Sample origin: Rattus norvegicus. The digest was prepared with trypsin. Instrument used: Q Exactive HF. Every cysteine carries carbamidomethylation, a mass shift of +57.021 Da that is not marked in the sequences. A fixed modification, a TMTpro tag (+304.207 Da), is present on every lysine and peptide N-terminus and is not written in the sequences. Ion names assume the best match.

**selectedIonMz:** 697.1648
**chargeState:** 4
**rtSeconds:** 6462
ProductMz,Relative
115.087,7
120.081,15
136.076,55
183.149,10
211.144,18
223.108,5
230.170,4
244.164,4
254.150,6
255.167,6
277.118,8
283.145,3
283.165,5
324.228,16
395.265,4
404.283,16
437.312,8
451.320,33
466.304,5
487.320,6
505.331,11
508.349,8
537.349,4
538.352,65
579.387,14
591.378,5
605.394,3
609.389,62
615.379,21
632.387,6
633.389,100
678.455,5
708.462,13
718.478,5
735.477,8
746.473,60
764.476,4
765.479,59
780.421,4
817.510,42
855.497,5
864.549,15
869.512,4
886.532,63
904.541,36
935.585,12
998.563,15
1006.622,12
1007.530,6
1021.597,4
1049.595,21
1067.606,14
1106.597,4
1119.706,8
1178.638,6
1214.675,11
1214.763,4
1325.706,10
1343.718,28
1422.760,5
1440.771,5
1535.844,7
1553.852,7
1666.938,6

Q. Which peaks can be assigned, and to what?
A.
- 451.320: y1+
- 538.352: y2+
- 609.389: y3+
- 708.462: y4+
- 765.479: y5+
- 864.549: y6+
- 935.585: y7+
- 1006.622: y8+
- 1119.706: y9+
- 404.283: b1+
- 505.331: b2+
- 633.389: b3+
- 746.473: b4+
- 817.510: b5+
- 904.541: b6+
- 1067.606: b7+
- 1214.675: b8+
- 1343.718: b9+
- 1440.771: b10+
- 1553.852: b11+
- 1666.938: b12+
- 591.378: y3-H2O+
- 487.320: b2-H2O+
- 615.379: b3-H2O+
- 886.532: b6-H2O+
- 1049.595: b7-H2O+
- 1325.706: b9-H2O+
- 1422.760: b10-H2O+
- 1535.844: b11-H2O+
- 605.394: a3+
- 718.478: a4+
- 183.149: internal PL-CO
- 211.144: internal PL
- 277.118: internal FE
- 324.228: internal PLI
- 437.312: internal PLIL
- 508.349: internal PLILA
- 579.387: internal PLILAA
- 120.081: immonium F
- 136.076: immonium Y

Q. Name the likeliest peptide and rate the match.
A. VTQLASYFEPLILAAVGVASK
Probability correct: 99%

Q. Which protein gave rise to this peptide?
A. Talin 2 (Tln2, D3ZA84), residues 1735 to 1755; number of other genes with the same peptide: 1.

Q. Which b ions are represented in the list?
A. b1, b2, b3, b4, b5, b6, b7, b8, b9, b10, b11 and b12.